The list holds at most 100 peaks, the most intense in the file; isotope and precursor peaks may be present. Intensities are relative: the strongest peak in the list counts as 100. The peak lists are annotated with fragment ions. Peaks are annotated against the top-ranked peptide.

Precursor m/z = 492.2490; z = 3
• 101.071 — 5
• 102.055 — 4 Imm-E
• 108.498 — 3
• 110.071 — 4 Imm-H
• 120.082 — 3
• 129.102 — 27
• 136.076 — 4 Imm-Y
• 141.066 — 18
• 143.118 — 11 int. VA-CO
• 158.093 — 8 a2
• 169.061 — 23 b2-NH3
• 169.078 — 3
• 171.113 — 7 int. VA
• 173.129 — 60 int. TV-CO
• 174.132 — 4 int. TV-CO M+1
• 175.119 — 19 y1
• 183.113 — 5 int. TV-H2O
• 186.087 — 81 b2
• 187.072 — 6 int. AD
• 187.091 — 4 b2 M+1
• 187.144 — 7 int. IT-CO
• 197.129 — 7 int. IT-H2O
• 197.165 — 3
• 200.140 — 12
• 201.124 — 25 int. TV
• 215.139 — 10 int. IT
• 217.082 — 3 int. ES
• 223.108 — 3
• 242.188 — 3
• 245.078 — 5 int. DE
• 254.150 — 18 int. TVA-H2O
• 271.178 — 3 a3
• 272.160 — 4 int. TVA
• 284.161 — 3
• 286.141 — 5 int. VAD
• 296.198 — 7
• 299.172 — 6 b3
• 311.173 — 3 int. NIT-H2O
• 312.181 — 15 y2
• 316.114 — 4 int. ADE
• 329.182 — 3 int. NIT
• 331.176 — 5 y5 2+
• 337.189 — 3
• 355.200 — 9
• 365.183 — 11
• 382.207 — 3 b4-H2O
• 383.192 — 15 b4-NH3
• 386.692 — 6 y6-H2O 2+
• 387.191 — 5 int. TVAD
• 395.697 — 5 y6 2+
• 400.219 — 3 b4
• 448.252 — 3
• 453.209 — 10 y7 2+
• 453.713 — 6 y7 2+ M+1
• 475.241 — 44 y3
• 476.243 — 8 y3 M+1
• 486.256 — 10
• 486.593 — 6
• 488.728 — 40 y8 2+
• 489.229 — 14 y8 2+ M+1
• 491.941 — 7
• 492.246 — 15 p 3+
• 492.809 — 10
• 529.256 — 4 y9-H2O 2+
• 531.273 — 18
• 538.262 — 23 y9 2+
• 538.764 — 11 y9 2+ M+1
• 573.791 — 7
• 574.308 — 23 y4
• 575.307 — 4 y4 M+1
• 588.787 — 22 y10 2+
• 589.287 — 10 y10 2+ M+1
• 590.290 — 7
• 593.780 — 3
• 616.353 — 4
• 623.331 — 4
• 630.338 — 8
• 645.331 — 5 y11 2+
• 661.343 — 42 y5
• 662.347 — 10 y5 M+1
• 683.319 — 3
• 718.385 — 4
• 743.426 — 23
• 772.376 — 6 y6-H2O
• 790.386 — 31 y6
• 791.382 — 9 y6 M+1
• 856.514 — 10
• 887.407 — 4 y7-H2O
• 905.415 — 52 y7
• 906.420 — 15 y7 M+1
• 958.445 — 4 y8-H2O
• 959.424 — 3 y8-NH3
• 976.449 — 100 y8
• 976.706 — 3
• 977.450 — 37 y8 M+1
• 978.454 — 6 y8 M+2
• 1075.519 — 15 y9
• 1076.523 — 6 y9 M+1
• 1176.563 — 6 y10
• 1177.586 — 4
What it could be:
* ANITVADESVYHR, probability 0.99
PTMs: none
Formula: C63H99N19O22
Calculated monoisotopic mass: 1473.7212 Da
Error: +2.7 ppm
Share of listed intensity explained: 80%
Backbone bonds with an ion: 11 of 12
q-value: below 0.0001
Species: Cellulophaga lytica
Observed mass: 1473.725 Da
Residues the ladder does not order: A1-N2

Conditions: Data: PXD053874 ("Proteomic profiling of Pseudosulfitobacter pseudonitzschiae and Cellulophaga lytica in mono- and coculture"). Organisms in this study: Cellulophaga lytica and Pseudosulfitobacter pseudonitzschiae. Sample details: material: cells from agar colonies; medium: RMAR agar (1.2% agar). Proteins were digested with trypsin. Fragmentation by HCD; spectra measured on Orbitrap Exploris 480.